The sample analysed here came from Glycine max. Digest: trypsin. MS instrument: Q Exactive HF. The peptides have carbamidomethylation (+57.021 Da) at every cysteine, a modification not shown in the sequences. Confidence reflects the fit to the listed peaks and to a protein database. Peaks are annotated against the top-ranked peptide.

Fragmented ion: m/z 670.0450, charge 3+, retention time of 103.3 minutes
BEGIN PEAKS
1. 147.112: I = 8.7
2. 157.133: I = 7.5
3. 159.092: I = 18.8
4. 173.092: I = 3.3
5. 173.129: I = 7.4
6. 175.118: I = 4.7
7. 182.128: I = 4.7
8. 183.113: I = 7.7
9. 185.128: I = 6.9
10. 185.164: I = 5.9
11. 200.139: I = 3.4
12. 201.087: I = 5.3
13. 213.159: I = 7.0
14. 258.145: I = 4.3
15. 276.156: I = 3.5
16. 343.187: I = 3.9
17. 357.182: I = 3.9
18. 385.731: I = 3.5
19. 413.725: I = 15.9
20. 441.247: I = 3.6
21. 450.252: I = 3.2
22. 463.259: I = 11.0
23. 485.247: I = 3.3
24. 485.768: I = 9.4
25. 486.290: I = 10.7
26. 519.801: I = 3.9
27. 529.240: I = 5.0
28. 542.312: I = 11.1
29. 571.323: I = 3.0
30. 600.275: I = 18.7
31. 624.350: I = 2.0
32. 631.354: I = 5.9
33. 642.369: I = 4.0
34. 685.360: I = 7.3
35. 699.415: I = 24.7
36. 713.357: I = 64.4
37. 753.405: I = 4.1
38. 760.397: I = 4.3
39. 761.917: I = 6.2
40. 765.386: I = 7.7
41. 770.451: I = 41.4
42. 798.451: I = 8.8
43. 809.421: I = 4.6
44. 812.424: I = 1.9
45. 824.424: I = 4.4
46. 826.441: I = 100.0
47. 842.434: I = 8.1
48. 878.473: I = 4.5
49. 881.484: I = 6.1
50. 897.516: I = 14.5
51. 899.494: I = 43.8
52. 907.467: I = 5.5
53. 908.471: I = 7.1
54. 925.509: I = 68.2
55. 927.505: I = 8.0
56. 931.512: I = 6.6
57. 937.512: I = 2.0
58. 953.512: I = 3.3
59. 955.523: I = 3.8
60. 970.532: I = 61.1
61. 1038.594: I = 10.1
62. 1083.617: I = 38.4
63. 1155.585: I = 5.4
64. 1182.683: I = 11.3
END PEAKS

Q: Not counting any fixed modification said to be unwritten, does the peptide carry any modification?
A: None.

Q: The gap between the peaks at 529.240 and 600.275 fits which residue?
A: The residue matching the gap of 71.035 is alanine (A), residue mass 71.037.

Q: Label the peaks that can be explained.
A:
mz,ion
147.11,y1
276.16,y2
486.29,y4
699.42,y6
770.45,y7
385.73,y7^2
899.49,y8
450.25,y8^2
970.53,y9
485.77,y9^2
1083.62,y10
542.31,y10^2
1182.68,y11
529.24,b4
600.28,b5
713.36,b6
357.18,b6^2
826.44,b7
413.73,b7^2
925.51,b8
463.26,b8^2
1038.59,b9
519.80,b9^2
761.92,b14^2
931.51,b17^2
258.15,y2-18
881.48,y8-18
441.25,y8-18^2
953.51,y9-17
809.42,b7-17
753.41,b14-17^2
685.36,a6
798.45,a7
897.52,a8
157.13,int(AL-28)
173.09,int(EA-28)
185.13,int(AL)
185.16,int(LV-28)
201.09,int(EA)
213.16,int(LV)

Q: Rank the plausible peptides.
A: NREEALLVLAEAGRPLEK
Match confidence: 0.99

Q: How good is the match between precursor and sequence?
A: Using the theoretical m/z of 670.0444, one obtains an error of +0.9 ppm.

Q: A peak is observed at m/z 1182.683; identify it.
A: The peak at m/z 1182.683 comes from y11, that is, the last 11 residues (VLAEAGRPLEK), charge 1+.